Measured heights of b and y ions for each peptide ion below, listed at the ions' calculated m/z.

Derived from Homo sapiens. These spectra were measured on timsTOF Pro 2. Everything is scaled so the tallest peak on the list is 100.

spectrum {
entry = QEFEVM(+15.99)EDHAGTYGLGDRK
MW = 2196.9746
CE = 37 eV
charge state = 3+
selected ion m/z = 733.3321
 m/z (Th) Rel. Int. annotation
   475.26        52        y4
   519.27        60    y10 2+
   587.80        73    y11 2+
   645.37        14        y6
   783.35        63    y14 2+
   808.43        55        y7
   832.89        72    y15 2+
   862.37        80    b15 2+
   897.41       100    y16 2+
   909.48        14        y8
   966.50        33        y9
   970.94        52    y17 2+
}

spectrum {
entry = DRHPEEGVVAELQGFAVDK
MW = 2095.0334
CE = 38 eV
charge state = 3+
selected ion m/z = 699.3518
 m/z (Th) Rel. Int. annotation
   409.19        27        b3
   460.71        35     b8 2+
   510.25        37     b9 2+
   610.29        37    b11 2+
   635.29        25        b5
   636.34       100        y6
   759.37        63    b14 2+
   764.33        38        b6
   764.39        41        y7
   821.35        65        b7
   877.48        26        y8
   920.42        46        b8
  1077.56        38       y10
  1090.53        30       b10
  1219.57        55       b11
  1332.72        61       y13
}

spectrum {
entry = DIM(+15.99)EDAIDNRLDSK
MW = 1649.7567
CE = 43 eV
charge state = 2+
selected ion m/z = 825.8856
 m/z (Th) Rel. Int. annotation
   505.20       100        b4
   618.36        52        y5
   620.22        26        b5
   691.26        28        b6
   732.40        65        y6
   847.43        30        y7
   919.37        60        b8
   960.51        41        y8
  1031.55        36        y9
  1146.57        28       y10
  1189.52        34       b10
  1275.62        33       y11
  1302.60        23       b11
  1417.63        38       b12
  1422.65        13       y12
  1504.66        17       b13
}

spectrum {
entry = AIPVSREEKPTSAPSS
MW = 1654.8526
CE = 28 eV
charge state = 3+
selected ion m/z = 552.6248
 m/z (Th) Rel. Int. annotation
   290.13        66        y3
   549.25        25        y6
   624.38        22        b6
   638.31        43    y12 2+
   646.30        44        y7
   683.87        29    b13 2+
   687.85        50    y13 2+
   736.37       100    y14 2+
}

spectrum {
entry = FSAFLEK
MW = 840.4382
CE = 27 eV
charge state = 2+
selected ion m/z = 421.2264
 m/z (Th) Rel. Int. annotation
   235.11        23        b2
   306.14        54        b3
   389.24        35        y3
   536.31        33        y4
   607.34        71        y5
   694.38       100        y6
}

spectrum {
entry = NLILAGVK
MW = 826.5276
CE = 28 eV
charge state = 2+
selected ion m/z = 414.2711
 m/z (Th) Rel. Int. annotation
   303.20        64        y3
   341.22        55        b3
   374.24       100        y4
   454.30        15        b4
   487.32        84        y5
   600.41        75        y6
   713.49        56        y7
}

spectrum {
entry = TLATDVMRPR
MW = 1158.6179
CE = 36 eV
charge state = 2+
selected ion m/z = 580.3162
 m/z (Th) Rel. Int. annotation
   272.17        70        y2
   387.22        63        b4
   428.27        59        y3
   502.25        36        b5
   559.31        68        y4
   658.38        54        y5
   773.41        58        y6
   874.46        42        y7
   888.46        88        b8
   945.49       100        y8
}